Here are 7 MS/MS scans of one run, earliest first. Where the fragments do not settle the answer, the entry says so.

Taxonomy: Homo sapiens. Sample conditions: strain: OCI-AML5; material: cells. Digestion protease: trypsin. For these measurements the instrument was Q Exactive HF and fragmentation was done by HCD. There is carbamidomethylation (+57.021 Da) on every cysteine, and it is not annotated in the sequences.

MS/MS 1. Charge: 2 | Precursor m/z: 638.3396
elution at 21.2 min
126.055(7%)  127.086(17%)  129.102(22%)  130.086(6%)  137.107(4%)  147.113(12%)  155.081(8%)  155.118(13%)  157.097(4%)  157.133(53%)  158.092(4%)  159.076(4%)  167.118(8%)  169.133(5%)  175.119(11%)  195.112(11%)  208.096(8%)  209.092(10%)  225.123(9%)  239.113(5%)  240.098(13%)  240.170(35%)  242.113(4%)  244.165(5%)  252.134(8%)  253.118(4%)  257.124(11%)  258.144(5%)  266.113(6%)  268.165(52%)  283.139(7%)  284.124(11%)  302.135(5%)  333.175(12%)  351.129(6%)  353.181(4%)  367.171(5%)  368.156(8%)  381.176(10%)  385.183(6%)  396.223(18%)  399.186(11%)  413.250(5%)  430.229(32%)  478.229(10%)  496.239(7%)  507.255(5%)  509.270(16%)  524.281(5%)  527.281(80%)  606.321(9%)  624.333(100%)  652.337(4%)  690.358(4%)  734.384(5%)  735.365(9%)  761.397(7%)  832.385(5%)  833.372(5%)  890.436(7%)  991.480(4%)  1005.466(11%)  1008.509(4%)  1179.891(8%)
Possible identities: {"(+26)-IQQQQPPPGEK": "high"}
Modifications: an acetaldehyde adduct on the N-terminus
Observed mass: 1274.665 Da
Order not fixed by the main ion series: I1-Q2, G9-E10
What each peak is:
ion	m/z
y1	147.113
y3	333.175
y4	430.229
y5	527.281
y6	624.333
y9	1008.509
b2	268.165
b3	396.223
b4	524.281
b5	652.337
y1-H2O	129.102
y1-NH3	130.086
y2-H2O	258.144
y5-H2O	509.270
y6-H2O	606.321
y7-H2O	734.384
y7-NH3	735.365
y9-NH3	991.480
b4-NH3	507.255
a2	240.170
internal PG-CO	127.086
internal PG	155.081
internal PP-CO	167.118
internal PP	195.112
internal PPG	252.134
internal QQ	257.124
internal PGE-H2O	266.113
internal PGE	284.124
internal PPGE	381.176
internal QQQ	385.183
internal PPPGE	478.229

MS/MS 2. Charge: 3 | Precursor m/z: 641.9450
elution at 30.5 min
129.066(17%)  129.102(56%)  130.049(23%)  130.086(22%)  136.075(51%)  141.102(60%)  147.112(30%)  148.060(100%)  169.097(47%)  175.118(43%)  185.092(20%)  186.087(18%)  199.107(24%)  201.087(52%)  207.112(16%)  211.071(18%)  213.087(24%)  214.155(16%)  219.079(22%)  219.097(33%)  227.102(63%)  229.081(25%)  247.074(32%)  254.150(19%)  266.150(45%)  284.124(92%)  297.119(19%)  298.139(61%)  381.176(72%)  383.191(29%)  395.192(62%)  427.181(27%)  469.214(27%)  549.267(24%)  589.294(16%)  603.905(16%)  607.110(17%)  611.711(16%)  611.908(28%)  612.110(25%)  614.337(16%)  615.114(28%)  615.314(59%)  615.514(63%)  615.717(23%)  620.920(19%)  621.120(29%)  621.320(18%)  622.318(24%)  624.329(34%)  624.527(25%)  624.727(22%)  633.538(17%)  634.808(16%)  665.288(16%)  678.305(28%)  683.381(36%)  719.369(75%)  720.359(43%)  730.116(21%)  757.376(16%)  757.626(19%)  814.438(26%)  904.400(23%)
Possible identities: {"(+26)-AADPPAENSSAPEAEQGGAE": "low"}
Observed mass: 1922.813 Da
What each peak is:
ion	m/z
y1	148.060
y2	219.097
b2	169.097
b3	284.124
b4	381.176
b6	549.267
b7	678.305
y1-H2O	130.049
y2-H2O	201.087
a2	141.102
internal GGA	186.087
internal PPA	266.150
internal PAE	298.139
internal PPAE	395.192
internal PEAE	427.181

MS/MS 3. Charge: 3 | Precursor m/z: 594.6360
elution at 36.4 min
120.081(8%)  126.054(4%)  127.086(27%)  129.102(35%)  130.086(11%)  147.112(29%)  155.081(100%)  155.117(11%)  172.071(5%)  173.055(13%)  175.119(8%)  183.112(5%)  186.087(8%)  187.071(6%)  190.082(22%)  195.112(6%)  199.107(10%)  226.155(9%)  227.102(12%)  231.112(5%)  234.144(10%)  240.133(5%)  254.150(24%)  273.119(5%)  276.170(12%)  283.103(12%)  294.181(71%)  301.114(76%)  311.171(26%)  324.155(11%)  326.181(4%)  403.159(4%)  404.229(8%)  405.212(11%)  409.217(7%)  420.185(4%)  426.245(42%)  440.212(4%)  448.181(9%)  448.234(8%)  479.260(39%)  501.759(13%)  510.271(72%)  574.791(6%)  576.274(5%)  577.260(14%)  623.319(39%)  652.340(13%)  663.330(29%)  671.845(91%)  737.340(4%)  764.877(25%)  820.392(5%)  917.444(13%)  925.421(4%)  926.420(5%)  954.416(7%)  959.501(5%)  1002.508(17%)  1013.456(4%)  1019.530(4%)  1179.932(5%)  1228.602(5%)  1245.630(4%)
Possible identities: {"(+26)-AGVGEPPEPGGRPEPGPR": "high"}
Modifications: an acetaldehyde adduct on the N-terminus
Observed mass: 1780.886 Da
Order not fixed by the main ion series: A1-G2, P9-R12, P13-E14, P15-P17
What each peak is:
ion	m/z
y1	175.119
y4	426.245
y6	652.340
y10	1019.530
y10++	510.271
y11++	574.791
y12	1245.630
y12++	623.319
y13++	671.845
y15++	764.877
b2	155.081
b3	254.150
b4	311.171
b5	440.212
y4-NH3	409.217
y10-NH3	1002.508
y10-NH3++	501.759
y12-NH3	1228.602
y13-NH3++	663.330
a2	127.086
a3	226.155
internal GE	187.071
internal PP	195.112
internal EP-CO	199.107
internal EP	227.102
internal EPP	324.155

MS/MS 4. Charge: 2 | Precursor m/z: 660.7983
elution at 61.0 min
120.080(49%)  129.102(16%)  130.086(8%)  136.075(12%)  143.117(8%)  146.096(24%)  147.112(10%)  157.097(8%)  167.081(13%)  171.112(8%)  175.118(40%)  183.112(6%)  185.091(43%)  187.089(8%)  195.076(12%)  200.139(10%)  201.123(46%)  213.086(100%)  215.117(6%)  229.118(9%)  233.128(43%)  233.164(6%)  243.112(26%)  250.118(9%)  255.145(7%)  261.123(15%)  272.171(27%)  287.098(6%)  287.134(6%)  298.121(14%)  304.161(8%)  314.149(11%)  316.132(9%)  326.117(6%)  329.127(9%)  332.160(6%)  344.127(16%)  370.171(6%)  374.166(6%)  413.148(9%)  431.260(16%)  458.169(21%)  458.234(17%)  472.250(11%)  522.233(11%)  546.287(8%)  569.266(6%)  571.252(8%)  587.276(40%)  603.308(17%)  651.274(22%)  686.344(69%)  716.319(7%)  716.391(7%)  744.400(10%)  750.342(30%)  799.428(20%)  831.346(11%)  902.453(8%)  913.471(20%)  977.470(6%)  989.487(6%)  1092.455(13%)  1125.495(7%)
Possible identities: {"(+26)-EGMNIVEAM(ox)ER": "high"}
Modifications: an acetaldehyde adduct on the N-terminus and oxidation on M9
Observed mass: 1319.582 Da
Order not fixed by the main ion series: E1-G2, A8-M9
What each peak is:
ion	m/z
y1	175.118
y2	304.161
y4	522.233
y5	651.274
y6	750.342
y8	977.470
b2	213.086
b3	344.127
b4	458.169
b5	571.252
y2-NH3	287.134
y4-CH4SO	458.234
y5-CH4SO	587.276
y6-CH4SO	686.344
y7-CH4SO	799.428
y8-CH4SO	913.471
b2-H2O	195.076
b3-H2O	326.117
a2	185.091
a3	316.132

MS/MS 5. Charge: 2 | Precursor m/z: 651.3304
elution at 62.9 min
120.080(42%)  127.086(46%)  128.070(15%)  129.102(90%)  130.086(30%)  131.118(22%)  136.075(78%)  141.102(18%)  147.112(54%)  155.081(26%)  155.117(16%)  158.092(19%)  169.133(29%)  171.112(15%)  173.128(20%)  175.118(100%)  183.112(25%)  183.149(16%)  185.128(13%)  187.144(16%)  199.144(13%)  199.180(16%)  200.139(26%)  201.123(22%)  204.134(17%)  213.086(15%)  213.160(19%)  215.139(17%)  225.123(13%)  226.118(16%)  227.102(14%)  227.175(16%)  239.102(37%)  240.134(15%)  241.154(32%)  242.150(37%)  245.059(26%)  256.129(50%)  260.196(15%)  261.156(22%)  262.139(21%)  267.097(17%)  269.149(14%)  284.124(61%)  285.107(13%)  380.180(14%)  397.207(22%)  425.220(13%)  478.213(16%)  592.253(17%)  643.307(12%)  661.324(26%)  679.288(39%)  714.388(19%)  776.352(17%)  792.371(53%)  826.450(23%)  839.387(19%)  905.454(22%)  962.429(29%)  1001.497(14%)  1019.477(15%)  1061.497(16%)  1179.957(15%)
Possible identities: {"(+26)-QELILSNSEDK": "high"}
Modifications: an acetaldehyde adduct on the N-terminus
Observed mass: 1300.646 Da
Order not fixed by the main ion series: S8-E9
What each peak is:
ion	m/z
y1	147.112
y2	262.139
y4	478.213
y5	592.253
y6	679.288
y7	792.371
y8	905.454
b1	155.081
b2	284.124
b3	397.207
y1-H2O	129.102
y1-NH3	130.086
b2-NH3	267.097
b3-NH3	380.180
a1	127.086
a2	256.129

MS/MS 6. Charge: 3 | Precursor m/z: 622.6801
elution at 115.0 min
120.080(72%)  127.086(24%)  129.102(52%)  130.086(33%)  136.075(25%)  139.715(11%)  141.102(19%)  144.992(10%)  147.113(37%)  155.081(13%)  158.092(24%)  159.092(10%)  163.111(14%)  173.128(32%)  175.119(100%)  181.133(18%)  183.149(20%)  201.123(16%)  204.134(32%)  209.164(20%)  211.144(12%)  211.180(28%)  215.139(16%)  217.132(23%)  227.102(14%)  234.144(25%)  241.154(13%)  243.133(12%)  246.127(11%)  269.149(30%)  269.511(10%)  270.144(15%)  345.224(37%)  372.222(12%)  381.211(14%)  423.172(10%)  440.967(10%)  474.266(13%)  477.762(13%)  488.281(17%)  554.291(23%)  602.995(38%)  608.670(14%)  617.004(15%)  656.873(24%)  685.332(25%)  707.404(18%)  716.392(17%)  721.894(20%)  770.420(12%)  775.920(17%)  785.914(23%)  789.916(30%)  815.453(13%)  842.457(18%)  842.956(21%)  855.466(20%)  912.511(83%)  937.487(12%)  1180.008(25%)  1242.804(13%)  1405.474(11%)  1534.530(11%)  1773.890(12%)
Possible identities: {"(+26)-RLEEMLRPLVEEGLR": "moderate"}
Observed mass: 1865.018 Da
What each peak is:
ion	m/z
y1	175.119
y3	345.224
y4	474.266
y7	815.453
y8	912.511
y11++	656.873
y13++	785.914
y14++	842.457
b4	554.291
b5	685.332
b7++	477.762
b13++	789.916
y1-NH3	158.092
b7-NH3	937.487
precursor-NH3+++	617.004
y14++ iso1	842.956

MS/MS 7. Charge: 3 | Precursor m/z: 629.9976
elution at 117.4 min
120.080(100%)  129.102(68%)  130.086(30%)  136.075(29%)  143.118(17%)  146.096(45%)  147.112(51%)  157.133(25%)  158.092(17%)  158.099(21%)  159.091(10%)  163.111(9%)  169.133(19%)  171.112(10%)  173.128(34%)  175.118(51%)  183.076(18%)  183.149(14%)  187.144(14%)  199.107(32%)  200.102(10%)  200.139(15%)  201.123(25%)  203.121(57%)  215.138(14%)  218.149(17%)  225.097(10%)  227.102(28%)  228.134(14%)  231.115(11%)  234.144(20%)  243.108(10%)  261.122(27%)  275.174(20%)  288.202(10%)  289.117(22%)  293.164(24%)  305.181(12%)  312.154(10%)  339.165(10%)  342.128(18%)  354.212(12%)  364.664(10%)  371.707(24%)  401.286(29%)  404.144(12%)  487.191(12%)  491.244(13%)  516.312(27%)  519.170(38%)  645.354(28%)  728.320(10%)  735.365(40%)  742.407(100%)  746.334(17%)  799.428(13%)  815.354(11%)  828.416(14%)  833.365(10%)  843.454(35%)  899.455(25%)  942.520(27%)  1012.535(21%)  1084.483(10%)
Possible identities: {"(+26)-FDDDKVSIVTPEDILR": "high"}
Modifications: an acetaldehyde adduct on the N-terminus
Observed mass: 1886.971 Da
Order not fixed by the main ion series: F1-D2, K5-V6
What each peak is:
ion	m/z
y1	175.118
y2	288.202
y3	401.286
y4	516.312
y5	645.354
y6	742.407
y6++	371.707
y7	843.454
y8	942.520
b2	289.117
b3	404.144
b4	519.170
b6	746.334
b7	833.365
y1-NH3	158.092
b6-H2O	728.320
b6-H2O++	364.664
b7-H2O	815.354
a1	146.096
a2	261.122
internal TP-CO	171.112
internal SI-CO	173.128
internal TP	199.107
internal SI	201.123
internal PE	227.102
internal PED	342.128
immonium F	120.080